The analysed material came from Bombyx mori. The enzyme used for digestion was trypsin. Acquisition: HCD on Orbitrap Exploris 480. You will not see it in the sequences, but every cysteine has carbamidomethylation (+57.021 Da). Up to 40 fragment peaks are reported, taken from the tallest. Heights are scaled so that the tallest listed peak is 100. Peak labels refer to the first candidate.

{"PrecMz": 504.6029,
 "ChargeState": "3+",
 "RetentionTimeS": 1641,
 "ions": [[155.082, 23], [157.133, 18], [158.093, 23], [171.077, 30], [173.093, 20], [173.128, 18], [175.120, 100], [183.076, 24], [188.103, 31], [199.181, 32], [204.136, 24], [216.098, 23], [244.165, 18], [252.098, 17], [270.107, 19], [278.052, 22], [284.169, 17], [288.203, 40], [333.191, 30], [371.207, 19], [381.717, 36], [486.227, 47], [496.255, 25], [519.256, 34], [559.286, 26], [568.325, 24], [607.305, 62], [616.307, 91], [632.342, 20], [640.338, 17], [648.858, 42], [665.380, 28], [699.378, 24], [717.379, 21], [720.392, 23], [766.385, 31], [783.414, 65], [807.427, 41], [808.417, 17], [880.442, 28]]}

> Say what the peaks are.
a(2) (188.103), b(2) (216.098), y(2) (284.169), y(3) (371.207), y(5) (559.286), y(6) (616.307), y(12)-17^2 (640.338), y(12)^2 (648.858), y(13)^2 (699.378), b(7)-17 (766.385), b(7) (783.414)

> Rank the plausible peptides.
NTIRPSNIGSTSHK (prob. 0.99)

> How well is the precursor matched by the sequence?
Error in ppm: +1.1 (calculated m/z 504.6023).